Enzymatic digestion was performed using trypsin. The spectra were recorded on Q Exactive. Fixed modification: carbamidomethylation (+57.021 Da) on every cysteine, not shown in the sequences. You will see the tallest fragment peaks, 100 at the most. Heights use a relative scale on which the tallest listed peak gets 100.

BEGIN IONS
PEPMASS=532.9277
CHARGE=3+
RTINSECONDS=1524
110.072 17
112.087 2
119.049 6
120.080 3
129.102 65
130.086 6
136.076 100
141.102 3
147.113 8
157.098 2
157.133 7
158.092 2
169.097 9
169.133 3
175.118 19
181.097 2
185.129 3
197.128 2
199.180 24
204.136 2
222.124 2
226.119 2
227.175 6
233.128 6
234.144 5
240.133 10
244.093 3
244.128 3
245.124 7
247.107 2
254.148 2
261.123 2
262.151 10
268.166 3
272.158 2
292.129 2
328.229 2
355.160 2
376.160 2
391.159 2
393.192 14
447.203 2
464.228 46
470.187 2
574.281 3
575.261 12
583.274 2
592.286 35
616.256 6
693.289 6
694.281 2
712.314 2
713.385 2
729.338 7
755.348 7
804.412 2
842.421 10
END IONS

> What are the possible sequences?
LLKDENEYQAMSR, 99%

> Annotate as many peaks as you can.
112.09: immonium R-NH3, 136.08: immonium Y, 158.09: y1-NH3, 169.13: b3-H2O++, 175.12: y1, 199.18: a2, 227.18: b2, 244.09: int. EN, 244.13: int. KD, 245.12: y2-NH3, 262.15: y2, 292.13: int. YQ, 376.16: y3-NH3, 393.19: y3, 447.20: y4-NH3, 464.23: y4, 574.28: y5-H2O, 575.26: y5-NH3, 592.29: y5, 713.39: b6, 755.35: y6, 842.42: b7